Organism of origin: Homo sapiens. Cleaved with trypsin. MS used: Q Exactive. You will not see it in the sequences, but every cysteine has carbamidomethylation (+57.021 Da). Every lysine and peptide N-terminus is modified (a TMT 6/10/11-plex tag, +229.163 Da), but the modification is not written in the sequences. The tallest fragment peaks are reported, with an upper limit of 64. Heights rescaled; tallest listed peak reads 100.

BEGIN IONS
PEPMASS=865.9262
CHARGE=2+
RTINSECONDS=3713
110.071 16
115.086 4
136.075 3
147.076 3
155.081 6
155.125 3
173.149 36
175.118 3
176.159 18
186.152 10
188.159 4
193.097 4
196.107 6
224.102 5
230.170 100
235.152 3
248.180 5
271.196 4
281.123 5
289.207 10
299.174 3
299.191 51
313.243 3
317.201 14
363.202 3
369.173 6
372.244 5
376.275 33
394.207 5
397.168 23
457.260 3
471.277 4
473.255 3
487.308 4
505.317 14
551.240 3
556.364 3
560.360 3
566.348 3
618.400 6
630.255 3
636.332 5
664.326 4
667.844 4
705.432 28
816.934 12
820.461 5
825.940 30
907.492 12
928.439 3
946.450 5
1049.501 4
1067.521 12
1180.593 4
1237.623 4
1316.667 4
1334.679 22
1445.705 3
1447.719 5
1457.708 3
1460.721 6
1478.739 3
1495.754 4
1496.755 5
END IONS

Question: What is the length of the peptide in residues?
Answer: 11 residues.

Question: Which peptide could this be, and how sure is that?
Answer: S[Phospho]PGLCSDSLEK (prob. 99%)

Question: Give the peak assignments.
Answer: 376.275 y1 | 505.317 y2 | 618.400 y3 | 705.432 y4 | 820.461 y5 | 907.492 y6 | 1067.521 y7 | 1237.623 y9 | 1334.679 y10 | 667.844 y10^2+ | 397.168 b1 | 551.240 b3 | 664.326 b4 | 487.308 y2-H2O | 1049.501 y7-H2O | 1316.667 y10-H2O | 566.348 b4-H3PO4 | 928.439 b7-H3PO4 | 369.173 a1 | 636.332 a4 | 816.934 precursor-H3PO4^2+ | 630.255 internal PGLCSD | 230.170 whole tag

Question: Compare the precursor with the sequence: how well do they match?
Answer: From the calculated m/z, 865.9255, an error of +0.9 ppm follows.

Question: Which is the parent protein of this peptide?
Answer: Zinc finger protein 318 (ZNF318, Q5VUA4), residues 136 to 146.

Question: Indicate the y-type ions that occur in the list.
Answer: y1, y2, y3, y4, y5, y6, y7, y9 and y10.